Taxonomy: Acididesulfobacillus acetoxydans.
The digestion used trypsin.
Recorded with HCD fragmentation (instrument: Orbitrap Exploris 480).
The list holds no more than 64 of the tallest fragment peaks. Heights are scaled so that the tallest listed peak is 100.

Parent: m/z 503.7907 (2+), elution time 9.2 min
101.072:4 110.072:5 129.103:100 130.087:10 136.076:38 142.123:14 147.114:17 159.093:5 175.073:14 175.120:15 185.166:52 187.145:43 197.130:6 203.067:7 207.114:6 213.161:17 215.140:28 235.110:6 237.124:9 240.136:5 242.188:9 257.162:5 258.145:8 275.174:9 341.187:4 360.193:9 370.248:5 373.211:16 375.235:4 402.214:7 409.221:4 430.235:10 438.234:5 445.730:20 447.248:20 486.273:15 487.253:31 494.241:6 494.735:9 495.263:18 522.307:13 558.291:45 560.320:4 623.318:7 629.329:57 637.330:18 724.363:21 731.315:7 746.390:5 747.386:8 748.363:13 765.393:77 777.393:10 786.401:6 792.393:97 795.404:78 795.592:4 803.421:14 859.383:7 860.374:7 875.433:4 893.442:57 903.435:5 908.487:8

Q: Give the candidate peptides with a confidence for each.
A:
1) LKQDLAYR (prob. 0.99)

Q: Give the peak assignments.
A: {"101.072": "imm Q", "136.076": "imm Y", "175.120": "y1", "242.188": "b2", "370.248": "b3", "409.221": "y3", "447.248": "y7^2", "522.307": "y4", "637.330": "y5", "747.386": "y6-H2O", "748.363": "y6-NH3", "765.393": "y6"}
Probably mixed in: VIATQGYGAK (2+), giving y1 147.114, b2 213.161, y3 275.174, y4 438.234, y6 623.318, y7 724.363, y8 795.404, y9 908.487